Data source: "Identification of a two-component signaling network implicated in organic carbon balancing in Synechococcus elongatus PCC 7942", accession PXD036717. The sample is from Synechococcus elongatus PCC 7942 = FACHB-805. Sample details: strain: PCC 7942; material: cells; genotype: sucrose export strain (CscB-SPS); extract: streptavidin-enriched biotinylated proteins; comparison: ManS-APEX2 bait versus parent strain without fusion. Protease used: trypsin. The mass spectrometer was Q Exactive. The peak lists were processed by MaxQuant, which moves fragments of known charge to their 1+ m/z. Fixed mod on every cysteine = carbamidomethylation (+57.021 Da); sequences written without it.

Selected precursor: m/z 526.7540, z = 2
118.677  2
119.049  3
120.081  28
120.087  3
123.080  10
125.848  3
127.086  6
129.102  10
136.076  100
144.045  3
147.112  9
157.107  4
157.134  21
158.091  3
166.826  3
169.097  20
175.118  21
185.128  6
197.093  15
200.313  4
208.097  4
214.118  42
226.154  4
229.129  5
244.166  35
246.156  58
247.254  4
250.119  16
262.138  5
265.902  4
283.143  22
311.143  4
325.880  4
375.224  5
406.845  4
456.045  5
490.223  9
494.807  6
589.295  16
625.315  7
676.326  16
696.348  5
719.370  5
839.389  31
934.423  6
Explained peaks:
* 175.118 = y1 +R
* 246.156 = y2 +A
* 490.223 = y4 +ED
* 589.295 = y5 +V
* 676.326 = y6 +S
* 839.389 = y7 +Y
* 214.118 = b2 +VN
* 157.107 = y1-H2O
* 158.091 = y1-NH3
* 229.129 = y2-NH3
* 197.093 = b2-NH3
* 136.076 = immonium Y
Match: VNYSVEDAR
Conf.: 0.99
Modifications: none; Error: +0.0 ppm; Intensity explained: 54%; Bonds covered: 6 of 8; From protein: DNA-directed RNA polymerase subunit alpha (rpoA, Q31L30); Observed mass: 1051.493 Da; Residues the ladder does not order: V1-N2, E6-D7